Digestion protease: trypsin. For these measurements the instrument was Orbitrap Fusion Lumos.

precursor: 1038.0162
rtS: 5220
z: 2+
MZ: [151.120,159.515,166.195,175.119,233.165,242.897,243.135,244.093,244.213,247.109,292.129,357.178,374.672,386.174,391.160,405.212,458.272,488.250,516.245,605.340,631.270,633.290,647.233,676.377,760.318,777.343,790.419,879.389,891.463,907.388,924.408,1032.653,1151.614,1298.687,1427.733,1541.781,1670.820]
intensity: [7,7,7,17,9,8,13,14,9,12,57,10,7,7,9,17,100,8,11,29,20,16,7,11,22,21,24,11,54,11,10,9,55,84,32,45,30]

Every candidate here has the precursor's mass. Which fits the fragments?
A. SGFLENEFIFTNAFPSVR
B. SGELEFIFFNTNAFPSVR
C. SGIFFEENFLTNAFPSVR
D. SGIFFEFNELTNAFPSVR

Pick A, SGFLENEFIFTNAFPSVR.

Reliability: firm
Matched peaks:
mz,ion
175.12,y1
243.14,int(LE)
244.09,int(EN)
292.13,b3
357.18,int(LEN)
391.16,int(NEF)
405.21,b4
458.27,y4
516.25,b5-H2O
605.34,y5
631.27,b6-NH3
676.38,y6
760.32,b7-NH3
777.34,b7
790.42,y7
891.46,y8
907.39,b8-NH3
924.41,b8
1151.61,y10
1298.69,y11
1427.73,y12
1541.78,y13
1670.82,y14